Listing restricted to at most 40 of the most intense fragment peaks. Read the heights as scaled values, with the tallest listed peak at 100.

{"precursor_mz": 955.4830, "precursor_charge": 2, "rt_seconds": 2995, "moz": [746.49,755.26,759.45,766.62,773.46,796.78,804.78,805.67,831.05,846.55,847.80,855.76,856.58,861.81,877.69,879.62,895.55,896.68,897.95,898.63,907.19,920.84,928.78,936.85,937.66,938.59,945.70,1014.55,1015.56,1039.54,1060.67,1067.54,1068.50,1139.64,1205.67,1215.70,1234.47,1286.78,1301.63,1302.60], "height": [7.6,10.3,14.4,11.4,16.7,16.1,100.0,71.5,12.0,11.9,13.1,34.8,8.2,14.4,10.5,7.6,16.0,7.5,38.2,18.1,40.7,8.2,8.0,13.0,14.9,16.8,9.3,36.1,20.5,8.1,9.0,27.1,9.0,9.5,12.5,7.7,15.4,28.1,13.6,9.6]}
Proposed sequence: AQTPPISSLPASPSDEVGR via the M+1 peak
Conf.: low
Measured neutral mass: 1908.951 Da (M+1 peak)
Annotation: y7 (759.45) | y8 (846.55) | y10 (1014.55) | y13 (1301.63) | y16 2+ (804.78) | y17 2+ (855.76) | b9 (895.55) | b9 isotope (896.68) | y10 isotope (1015.56) | y13 isotope (1302.60)

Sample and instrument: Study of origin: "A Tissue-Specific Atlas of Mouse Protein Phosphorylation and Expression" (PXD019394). This sample is of Mus musculus origin. Sample conditions: run type: fraction series; material: brain; extract: whole proteome, in-gel tryptic digest; fraction: 1. Digested with trypsin. Fragmentation was carried out by CID, with LTQ Orbitrap as the instrument. Fragments were measured at unit resolution, so match them within 0.5 m/z.